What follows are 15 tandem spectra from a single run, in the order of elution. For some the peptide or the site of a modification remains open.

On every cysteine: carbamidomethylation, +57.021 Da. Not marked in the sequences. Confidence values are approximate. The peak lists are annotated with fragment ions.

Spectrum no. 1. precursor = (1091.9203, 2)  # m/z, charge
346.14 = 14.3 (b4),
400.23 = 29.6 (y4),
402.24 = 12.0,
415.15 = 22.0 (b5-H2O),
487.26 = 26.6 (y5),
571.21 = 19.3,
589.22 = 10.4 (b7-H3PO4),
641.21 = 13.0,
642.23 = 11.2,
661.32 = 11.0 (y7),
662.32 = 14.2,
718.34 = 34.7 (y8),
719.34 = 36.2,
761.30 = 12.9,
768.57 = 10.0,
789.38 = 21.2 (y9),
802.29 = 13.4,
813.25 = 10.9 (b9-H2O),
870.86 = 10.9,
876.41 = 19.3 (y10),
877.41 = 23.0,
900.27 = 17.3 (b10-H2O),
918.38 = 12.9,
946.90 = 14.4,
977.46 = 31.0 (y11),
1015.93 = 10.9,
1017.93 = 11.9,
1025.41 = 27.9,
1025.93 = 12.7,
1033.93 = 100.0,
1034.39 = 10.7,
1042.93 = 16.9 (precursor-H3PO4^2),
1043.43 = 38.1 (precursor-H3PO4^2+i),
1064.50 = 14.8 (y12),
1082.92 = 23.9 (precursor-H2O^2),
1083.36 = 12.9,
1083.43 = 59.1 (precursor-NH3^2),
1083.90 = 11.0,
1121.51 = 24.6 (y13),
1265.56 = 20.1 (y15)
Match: SSGNSSS[+79.9663]SGSGSGSTSAGSSSPGAR
Certainty: 0.25
Other possibilities: SSGNSSSS[+79.9663]GSGSGSTSAGSSSPGAR 0.25; SSGNSSSSGS[+79.9663]GSGSTSAGSSSPGAR 0.15; SSGNS[+79.9663]SSSGSGSGSTSAGSSSPGAR 0.15
Positional isomers that this scan does not fully resolve.
Measured neutral mass: 2181.826 Da

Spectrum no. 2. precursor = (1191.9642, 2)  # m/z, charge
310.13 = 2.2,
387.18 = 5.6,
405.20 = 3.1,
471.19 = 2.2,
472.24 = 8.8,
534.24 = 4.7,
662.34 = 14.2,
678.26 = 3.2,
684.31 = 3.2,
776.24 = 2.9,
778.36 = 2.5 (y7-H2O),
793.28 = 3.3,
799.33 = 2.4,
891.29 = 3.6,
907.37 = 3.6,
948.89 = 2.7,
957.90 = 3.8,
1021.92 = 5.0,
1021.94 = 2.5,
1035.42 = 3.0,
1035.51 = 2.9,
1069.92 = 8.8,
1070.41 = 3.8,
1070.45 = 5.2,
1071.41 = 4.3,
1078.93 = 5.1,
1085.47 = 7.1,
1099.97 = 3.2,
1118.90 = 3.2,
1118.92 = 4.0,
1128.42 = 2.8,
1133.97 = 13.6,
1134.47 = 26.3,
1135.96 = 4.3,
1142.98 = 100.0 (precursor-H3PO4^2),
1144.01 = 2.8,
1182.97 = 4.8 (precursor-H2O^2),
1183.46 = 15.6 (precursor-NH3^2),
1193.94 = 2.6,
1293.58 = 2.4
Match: LS[+79.9663]GSSEDEEDSGKGEPTAKGS[+79.9663]R
Certainty: 0.10
Other possibilities: LSGSSEDEEDSGKGEPT[+79.9663]AKGS[+79.9663]R 0.10; LSGS[+79.9663]SEDEEDSGKGEPTAKGS[+79.9663]R 0.10; LSGSS[+79.9663]EDEEDSGKGEPTAKGS[+79.9663]R 0.10
Positional isomers that this scan does not fully resolve.
Measured neutral mass: 2381.914 Da

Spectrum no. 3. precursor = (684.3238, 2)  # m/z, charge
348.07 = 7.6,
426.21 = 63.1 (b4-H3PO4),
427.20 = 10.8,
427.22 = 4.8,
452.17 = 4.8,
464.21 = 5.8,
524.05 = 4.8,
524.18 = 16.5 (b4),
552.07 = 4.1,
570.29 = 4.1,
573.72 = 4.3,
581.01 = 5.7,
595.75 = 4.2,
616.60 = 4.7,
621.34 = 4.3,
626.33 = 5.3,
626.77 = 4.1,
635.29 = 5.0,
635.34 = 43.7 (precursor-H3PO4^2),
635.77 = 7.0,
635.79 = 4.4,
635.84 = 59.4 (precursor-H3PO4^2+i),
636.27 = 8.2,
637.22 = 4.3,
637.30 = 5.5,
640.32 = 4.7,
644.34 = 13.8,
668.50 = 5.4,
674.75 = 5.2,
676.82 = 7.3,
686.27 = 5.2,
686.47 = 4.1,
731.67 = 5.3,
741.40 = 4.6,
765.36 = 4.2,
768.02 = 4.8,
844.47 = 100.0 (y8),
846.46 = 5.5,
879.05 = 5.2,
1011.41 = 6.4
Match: REGT[+79.9663]PPPPPPSR
Certainty: 0.45
Measured neutral mass: 1366.633 Da

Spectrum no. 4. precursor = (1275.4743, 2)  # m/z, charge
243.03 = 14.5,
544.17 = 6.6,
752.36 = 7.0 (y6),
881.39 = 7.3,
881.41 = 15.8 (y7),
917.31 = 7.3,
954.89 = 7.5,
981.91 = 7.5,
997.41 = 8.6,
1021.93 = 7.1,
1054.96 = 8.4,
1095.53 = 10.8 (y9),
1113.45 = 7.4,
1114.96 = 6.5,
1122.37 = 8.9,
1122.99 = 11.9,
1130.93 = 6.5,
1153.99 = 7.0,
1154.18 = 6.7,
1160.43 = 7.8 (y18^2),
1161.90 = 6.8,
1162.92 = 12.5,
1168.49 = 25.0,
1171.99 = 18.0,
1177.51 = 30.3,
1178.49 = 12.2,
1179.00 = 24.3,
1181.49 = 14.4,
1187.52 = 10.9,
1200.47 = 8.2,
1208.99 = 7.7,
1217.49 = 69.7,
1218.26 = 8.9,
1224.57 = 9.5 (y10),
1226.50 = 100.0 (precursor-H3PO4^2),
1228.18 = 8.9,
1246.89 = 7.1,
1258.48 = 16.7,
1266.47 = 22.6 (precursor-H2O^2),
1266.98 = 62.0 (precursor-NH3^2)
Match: ETTCS[+79.9663]KES[+79.9663]NEELTESCETKK
Certainty: 0.35
Other possibilities: ETT[+79.9663]CSKES[+79.9663]NEELTESCETKK 0.20; ET[+79.9663]TCSKES[+79.9663]NEELTESCETKK 0.15; ETT[+79.9663]CS[+79.9663]KESNEELTESCETKK 0.10
Positional isomers that this scan does not fully resolve.
Measured neutral mass: 2548.934 Da

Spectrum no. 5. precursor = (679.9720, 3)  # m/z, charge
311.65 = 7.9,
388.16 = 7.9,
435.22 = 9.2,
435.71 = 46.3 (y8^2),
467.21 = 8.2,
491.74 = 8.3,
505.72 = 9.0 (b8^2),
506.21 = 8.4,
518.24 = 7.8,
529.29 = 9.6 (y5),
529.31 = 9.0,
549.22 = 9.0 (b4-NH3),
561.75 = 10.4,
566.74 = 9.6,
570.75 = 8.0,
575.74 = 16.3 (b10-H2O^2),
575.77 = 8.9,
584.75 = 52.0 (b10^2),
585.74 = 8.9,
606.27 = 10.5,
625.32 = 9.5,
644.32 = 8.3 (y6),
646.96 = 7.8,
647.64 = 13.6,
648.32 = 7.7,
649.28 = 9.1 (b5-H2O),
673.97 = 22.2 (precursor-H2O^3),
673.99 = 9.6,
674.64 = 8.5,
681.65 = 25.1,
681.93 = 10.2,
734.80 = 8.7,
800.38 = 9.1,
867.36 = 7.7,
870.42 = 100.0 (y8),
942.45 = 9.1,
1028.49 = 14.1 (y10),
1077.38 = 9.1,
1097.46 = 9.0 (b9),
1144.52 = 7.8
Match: RKNS[+79.9663]TDLDSAPEDPTSPK
Certainty: 0.65
Other possibilities: RKNST[+79.9663]DLDSAPEDPTSPK 0.25
Positional isomers that this scan does not fully resolve.
Measured neutral mass: 2036.894 Da

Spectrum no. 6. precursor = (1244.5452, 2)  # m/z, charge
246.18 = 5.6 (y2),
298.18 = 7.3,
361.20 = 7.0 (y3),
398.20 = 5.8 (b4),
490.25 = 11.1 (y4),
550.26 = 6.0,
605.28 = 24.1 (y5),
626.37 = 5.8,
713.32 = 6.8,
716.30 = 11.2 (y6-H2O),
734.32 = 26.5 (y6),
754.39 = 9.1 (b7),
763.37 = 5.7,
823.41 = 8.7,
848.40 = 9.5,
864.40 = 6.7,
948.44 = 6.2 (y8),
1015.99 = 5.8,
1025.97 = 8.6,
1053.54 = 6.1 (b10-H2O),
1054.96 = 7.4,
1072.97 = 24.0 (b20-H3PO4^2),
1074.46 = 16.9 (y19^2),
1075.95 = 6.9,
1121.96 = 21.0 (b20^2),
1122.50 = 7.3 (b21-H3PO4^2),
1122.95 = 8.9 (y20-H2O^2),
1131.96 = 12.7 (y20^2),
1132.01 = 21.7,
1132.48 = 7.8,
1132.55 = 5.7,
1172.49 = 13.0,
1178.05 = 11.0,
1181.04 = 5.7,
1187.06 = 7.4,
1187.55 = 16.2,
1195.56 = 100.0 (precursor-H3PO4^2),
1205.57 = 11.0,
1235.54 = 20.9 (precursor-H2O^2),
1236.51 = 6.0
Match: KPDGVKESTES[+79.9663]SNTTIEDEDVK
Certainty: 0.25
Other possibilities: KPDGVKESTESS[+79.9663]NTTIEDEDVK 0.25; KPDGVKES[+79.9663]TESSNTTIEDEDVK 0.20; KPDGVKESTESSNT[+79.9663]TIEDEDVK 0.10
Positional isomers that this scan does not fully resolve.
Measured neutral mass: 2487.076 Da

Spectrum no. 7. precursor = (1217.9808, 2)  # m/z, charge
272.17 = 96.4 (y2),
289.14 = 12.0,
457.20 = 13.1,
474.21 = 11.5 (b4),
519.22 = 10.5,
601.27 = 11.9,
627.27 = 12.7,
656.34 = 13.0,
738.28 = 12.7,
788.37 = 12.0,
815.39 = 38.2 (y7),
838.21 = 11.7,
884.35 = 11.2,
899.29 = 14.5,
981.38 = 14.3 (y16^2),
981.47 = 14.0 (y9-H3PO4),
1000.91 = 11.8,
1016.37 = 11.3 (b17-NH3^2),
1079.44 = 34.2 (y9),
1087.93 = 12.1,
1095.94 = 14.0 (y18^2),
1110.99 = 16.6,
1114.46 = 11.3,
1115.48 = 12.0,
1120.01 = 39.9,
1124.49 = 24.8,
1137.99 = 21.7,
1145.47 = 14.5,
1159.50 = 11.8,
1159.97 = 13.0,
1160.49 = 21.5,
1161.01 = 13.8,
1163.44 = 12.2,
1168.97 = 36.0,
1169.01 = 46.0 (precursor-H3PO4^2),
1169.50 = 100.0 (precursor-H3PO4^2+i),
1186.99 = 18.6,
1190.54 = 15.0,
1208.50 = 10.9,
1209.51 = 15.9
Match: M[+15.9949]PTQSEEEKLS[+79.9663]PS[+79.9663]PTTEDPR
Certainty: 0.80
Other possibilities: M[+15.9949]PTQS[+79.9663]EEEKLSPS[+79.9663]PTTEDPR 0.05
Positional isomers that this scan does not fully resolve.
Measured neutral mass: 2433.947 Da

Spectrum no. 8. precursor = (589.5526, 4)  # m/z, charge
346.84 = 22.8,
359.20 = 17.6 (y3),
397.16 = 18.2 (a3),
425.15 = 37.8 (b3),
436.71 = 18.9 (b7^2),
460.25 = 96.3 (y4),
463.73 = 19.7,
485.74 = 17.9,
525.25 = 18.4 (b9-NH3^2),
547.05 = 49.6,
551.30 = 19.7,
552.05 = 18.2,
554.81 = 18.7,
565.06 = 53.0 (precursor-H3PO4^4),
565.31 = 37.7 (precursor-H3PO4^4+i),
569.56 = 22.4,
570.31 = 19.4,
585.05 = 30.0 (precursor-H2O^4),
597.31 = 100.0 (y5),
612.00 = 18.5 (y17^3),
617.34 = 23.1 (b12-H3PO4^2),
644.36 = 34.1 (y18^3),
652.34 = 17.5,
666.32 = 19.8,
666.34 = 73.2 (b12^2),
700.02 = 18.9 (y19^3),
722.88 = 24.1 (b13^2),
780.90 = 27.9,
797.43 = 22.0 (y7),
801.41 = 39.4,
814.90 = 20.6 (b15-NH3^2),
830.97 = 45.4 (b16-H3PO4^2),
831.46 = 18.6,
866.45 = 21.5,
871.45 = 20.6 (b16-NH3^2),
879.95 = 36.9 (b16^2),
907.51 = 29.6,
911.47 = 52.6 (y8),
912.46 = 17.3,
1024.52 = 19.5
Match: TRS[+79.9663]PPPRPPPPAINSLHTSPR
Certainty: 0.90
Other possibilities: T[+79.9663]RSPPPRPPPPAINSLHTSPR 0.10
Positional isomers that this scan does not fully resolve.
Calculated monoisotopic mass: 2354.2009 Da
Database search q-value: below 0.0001
Measured neutral mass: 2354.181 Da

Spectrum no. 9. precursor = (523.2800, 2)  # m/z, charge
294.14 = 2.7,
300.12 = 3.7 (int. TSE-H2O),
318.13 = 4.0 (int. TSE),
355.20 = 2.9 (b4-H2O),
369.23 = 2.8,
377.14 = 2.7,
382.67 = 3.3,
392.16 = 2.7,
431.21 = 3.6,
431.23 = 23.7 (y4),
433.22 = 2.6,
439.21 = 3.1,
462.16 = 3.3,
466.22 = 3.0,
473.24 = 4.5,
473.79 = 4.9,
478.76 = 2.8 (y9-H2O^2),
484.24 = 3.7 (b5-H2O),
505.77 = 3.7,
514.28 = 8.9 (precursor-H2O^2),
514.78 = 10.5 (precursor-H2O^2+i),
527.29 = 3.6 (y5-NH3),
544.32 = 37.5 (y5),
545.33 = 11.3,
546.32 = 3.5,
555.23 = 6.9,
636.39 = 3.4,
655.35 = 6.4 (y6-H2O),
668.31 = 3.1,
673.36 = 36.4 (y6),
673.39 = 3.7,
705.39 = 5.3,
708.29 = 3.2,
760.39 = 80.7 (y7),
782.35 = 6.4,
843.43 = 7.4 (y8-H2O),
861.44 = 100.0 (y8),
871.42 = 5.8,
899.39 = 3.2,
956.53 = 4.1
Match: ALTSELANAR
Certainty: 0.98
Calculated monoisotopic mass: 1044.5564 Da
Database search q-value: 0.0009
Measured neutral mass: 1044.545 Da

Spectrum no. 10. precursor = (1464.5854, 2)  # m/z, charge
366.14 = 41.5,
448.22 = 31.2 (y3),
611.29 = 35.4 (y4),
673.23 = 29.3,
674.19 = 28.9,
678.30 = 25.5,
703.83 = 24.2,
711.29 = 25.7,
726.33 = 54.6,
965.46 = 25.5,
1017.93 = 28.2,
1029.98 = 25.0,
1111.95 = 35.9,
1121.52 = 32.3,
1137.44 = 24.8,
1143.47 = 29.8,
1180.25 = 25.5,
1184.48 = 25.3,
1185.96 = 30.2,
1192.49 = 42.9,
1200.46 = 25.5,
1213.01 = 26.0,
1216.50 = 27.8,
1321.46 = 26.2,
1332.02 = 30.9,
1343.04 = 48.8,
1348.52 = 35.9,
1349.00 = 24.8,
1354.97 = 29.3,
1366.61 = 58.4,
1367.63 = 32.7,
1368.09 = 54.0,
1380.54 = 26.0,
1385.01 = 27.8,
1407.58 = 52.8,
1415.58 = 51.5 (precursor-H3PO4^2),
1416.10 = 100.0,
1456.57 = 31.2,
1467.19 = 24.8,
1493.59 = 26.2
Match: IGHHS[+79.9663]TS[+79.9663]DDSSAYRSVDEVNYWDK
Certainty: 0.10
Other possibilities: ATQISSSPFLDDSSGSEEEDS[+79.9663]SRSSSR 0.10; IGHHS[+79.9663]TSDDSSAYRS[+79.9663]VDEVNYWDK 0.10; IGHHS[+79.9663]T[+79.9663]SDDSSAYRSVDEVNYWDK 0.05
Measured neutral mass: 2927.156 Da

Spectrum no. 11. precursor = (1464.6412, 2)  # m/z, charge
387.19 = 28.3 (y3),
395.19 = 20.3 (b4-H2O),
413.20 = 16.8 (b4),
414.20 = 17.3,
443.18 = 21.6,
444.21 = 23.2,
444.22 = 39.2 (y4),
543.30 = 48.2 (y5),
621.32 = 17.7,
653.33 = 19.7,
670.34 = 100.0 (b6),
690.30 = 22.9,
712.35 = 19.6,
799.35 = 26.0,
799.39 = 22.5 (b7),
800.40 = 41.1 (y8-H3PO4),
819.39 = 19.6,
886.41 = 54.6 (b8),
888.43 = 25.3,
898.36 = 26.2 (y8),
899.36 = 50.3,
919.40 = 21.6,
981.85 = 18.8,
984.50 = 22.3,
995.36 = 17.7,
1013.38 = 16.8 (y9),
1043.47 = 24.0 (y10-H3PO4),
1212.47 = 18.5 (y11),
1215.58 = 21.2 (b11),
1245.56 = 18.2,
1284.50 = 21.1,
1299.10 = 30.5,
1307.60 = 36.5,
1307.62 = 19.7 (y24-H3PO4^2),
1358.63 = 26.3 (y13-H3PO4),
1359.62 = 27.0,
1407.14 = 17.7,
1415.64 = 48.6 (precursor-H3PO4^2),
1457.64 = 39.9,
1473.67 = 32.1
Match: SEPVKEESSELEQPFAQDTSS[+79.9663]VGPDR
Certainty: 0.65
Other possibilities: SEPVKEESSELEQPFAQDTS[+79.9663]SVGPDR 0.25; SEPVKEESSELEQPFAQDT[+79.9663]SSVGPDR 0.10
Positional isomers that this scan does not fully resolve.
Measured neutral mass: 2927.268 Da

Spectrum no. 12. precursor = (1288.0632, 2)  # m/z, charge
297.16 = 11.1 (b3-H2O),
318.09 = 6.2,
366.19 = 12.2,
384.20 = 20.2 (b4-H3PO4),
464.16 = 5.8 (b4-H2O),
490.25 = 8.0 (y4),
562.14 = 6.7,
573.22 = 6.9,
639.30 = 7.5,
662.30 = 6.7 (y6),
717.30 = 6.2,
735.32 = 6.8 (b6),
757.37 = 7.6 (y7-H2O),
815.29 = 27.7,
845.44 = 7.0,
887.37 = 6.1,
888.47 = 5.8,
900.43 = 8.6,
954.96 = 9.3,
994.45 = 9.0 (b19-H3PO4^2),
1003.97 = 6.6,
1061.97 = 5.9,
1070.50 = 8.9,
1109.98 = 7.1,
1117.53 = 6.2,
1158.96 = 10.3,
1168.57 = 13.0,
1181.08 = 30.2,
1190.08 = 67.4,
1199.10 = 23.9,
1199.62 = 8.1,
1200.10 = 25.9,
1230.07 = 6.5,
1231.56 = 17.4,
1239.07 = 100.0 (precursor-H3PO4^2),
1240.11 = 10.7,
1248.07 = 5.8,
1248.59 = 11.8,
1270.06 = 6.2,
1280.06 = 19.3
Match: RGTS[+79.9663]PRPPEGGLGYS[+79.9663]QLGDDDLK
Certainty: 0.35
Other possibilities: RGT[+79.9663]S[+79.9663]PRPPEGGLGYSQLGDDDLK 0.15; RGTS[+79.9663]PRPPEGGLGY[+79.9663]SQLGDDDLK 0.05
Positional isomers that this scan does not fully resolve.
Measured neutral mass: 2574.112 Da

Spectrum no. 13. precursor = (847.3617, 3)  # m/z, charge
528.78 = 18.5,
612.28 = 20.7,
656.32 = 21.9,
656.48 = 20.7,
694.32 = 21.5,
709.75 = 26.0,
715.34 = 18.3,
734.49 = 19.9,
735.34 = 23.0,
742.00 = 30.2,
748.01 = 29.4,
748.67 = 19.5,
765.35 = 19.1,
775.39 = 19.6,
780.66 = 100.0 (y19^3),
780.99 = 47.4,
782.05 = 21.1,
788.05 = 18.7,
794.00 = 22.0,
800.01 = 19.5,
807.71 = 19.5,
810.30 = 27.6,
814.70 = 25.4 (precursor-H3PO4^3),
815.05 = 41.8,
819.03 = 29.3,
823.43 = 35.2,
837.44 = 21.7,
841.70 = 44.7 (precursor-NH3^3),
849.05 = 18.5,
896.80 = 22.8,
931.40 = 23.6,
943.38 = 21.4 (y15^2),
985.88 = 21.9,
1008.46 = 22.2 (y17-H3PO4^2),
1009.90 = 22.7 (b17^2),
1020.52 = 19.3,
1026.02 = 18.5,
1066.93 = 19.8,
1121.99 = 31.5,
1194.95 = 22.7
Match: SLPELDRDKS[+79.9663]DS[+79.9663]DTEGLLFSR
Certainty: 0.15
Other possibilities: SLPELDRDKSDSDT[+79.9663]EGLLFS[+79.9663]R 0.10; SLPELDRDKSDS[+79.9663]DT[+79.9663]EGLLFSR 0.10; SLPELDRDKSDS[+79.9663]DTEGLLFS[+79.9663]R 0.10
Positional isomers that this scan does not fully resolve.
Measured neutral mass: 2539.063 Da

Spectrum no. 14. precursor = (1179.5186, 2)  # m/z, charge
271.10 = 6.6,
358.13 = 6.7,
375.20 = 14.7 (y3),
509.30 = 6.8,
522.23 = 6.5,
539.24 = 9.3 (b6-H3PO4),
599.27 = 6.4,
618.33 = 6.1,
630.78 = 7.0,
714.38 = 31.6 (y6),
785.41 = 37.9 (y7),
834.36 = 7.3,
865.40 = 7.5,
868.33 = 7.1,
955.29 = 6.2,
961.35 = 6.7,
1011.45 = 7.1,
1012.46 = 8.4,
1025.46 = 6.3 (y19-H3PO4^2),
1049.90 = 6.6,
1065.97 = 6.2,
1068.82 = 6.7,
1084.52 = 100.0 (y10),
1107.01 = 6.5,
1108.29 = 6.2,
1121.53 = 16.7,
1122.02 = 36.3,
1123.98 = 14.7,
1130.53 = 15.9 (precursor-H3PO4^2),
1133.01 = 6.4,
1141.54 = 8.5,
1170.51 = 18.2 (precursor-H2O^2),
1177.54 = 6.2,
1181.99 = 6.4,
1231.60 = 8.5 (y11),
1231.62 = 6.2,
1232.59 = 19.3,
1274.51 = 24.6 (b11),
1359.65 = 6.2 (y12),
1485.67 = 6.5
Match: LPDGSS[+79.9663]FTNQFPSDAPLEEAR
Certainty: 0.40
Other possibilities: LPDGS[+79.9663]SFTNQFPSDAPLEEAR 0.25; LPDGSSFT[+79.9663]NQFPSDAPLEEAR 0.20
Positional isomers that this scan does not fully resolve.
Measured neutral mass: 2357.023 Da

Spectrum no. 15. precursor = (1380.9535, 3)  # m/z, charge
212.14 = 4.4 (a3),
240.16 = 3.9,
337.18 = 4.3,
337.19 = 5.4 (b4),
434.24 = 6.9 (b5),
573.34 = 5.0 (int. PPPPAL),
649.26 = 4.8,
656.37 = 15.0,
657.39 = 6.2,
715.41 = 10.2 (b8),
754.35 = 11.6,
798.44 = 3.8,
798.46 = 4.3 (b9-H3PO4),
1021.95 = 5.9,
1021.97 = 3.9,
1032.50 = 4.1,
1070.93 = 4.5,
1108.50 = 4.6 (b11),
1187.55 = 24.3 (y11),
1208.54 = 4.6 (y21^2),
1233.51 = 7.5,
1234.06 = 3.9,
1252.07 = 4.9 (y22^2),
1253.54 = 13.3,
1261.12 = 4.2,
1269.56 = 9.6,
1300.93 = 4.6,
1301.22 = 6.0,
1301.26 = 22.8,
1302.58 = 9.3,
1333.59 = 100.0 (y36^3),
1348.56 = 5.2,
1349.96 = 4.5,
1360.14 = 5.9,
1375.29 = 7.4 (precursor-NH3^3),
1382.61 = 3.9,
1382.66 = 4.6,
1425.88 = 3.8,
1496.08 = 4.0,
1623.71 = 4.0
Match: AAPPPPALT[+79.9663]PDSQTVDSSCKTPEVS[+79.9663]FLPEEATEEAGVR
Certainty: 0.20
Other possibilities: AAPPPPALT[+79.9663]PDSQTVDSSCKT[+79.9663]PEVSFLPEEATEEAGVR 0.10; AAPPPPALT[+79.9663]PDSQTVDSS[+79.9663]CKTPEVSFLPEEATEEAGVR 0.05; AAPPPPALTPDS[+79.9663]QTVDSSCKTPEVS[+79.9663]FLPEEATEEAGVR 0.05
Positional isomers that this scan does not fully resolve.
Measured neutral mass: 4139.839 Da

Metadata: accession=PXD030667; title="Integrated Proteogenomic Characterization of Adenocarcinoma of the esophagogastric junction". Sampled organism(s): Homo sapiens. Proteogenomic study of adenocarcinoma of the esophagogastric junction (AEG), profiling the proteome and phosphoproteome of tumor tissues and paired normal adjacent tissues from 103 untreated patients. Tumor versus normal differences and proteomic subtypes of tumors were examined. The protein sample was treated with trypsin for digestion. Instrument = autoflex.